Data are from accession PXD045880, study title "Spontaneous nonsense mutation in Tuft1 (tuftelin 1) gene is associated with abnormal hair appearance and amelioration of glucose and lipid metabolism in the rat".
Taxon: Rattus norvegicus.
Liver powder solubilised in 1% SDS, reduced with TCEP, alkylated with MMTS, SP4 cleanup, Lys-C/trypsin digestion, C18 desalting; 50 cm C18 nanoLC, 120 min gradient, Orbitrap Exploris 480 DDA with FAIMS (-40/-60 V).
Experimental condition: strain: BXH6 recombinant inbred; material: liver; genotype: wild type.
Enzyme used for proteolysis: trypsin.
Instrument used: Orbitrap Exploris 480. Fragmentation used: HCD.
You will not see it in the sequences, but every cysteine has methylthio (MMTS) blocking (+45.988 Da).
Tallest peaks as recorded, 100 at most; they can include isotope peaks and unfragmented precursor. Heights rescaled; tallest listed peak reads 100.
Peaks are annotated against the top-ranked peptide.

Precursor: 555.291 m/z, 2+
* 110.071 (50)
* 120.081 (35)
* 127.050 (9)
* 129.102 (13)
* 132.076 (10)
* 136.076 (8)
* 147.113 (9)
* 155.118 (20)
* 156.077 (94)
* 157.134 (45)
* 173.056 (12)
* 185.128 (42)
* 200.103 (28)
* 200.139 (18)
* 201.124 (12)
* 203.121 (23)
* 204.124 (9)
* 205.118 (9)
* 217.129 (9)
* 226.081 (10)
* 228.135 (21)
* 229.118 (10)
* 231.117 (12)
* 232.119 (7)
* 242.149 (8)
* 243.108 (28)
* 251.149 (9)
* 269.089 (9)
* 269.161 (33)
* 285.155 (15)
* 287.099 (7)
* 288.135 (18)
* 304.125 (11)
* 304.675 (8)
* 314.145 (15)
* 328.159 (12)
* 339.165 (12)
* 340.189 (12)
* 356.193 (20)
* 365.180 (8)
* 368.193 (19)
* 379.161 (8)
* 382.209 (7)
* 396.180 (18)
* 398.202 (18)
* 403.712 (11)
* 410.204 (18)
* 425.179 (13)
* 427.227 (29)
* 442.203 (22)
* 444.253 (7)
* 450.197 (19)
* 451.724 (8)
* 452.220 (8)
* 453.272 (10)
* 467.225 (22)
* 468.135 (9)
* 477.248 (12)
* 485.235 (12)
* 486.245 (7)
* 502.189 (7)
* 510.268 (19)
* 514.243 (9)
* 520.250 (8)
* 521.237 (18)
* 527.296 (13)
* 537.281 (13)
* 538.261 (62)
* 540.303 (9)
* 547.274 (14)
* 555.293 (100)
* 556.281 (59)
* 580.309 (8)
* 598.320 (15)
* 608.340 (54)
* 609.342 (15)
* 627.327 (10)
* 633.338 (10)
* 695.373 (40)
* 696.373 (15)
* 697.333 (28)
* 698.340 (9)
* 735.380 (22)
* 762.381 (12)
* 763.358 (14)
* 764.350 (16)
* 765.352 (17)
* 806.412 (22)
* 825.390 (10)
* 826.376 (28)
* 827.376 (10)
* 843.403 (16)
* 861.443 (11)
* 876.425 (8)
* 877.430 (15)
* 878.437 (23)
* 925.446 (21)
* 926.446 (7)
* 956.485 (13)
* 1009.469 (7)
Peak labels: 120.081 Imm-F; 129.102 y1-H2O; 147.113 y1; 157.134 a2; 185.128 b2; 200.139 y2-H2O; 201.124 y2-NH3; 580.309 b6-H2O; 598.320 b6; 633.338 y6-CH4SO; 697.333 y6; 698.340 y6+i; 762.381 y7-CH4SO; 826.376 y7; 827.376 y7+i; 861.443 y8-CH4SO; 925.446 y8; 926.446 y8+i
Best match: ALVEGQFM[Oxidation]AK, almost certain
Modified residues: oxidation on M8
Monoisotopic mass: 1108.5587 Da
Bonds covered: 5 of 9
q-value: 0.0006
Protein match: Xylulose kinase (Xylb, Q3MIF4)
Residues: 410-419
Species: Rattus norvegicus
Measured neutral mass: 1108.567 Da
Order not shown by the fragments: A1-L2, G5-Q6, F7-A9